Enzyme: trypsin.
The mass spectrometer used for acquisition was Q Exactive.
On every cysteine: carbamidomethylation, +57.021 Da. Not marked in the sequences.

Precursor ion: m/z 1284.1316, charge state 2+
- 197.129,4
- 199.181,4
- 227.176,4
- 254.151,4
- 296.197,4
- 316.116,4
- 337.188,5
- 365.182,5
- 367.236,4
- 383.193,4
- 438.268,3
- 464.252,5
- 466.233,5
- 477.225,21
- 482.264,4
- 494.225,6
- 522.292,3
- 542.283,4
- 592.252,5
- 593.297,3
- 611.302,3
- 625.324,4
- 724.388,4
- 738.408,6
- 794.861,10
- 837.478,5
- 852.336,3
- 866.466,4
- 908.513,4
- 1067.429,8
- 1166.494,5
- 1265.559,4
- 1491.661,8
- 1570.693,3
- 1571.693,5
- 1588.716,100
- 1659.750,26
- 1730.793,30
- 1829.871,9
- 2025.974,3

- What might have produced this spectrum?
  IIEEGPVVAAPPEVVSQMEDAACR, 99%

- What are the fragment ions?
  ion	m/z
y_14	1588.716
y_16	1730.793
y_15	1659.750
y_4	477.225
y_14^2+	794.861
y_17	1829.871
y_9	1067.429
y_13	1491.661
b_7	738.408
y_14-17	1571.693
y_5	592.252
internal AAPP	337.188
y_10	1166.494
b_8	837.478
internal EEG	316.116
a_2	199.181
internal GPV	254.151
internal PVV	296.197
internal PVVA	367.236
internal EGPV	383.193
b_9	908.513
b_5	542.283
y_11	1265.559
internal PV	197.129
b_2	227.176
y_7	852.336
y_14-18	1570.693
internal PPEVV	522.292
y_19	2025.974

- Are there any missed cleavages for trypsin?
  None present.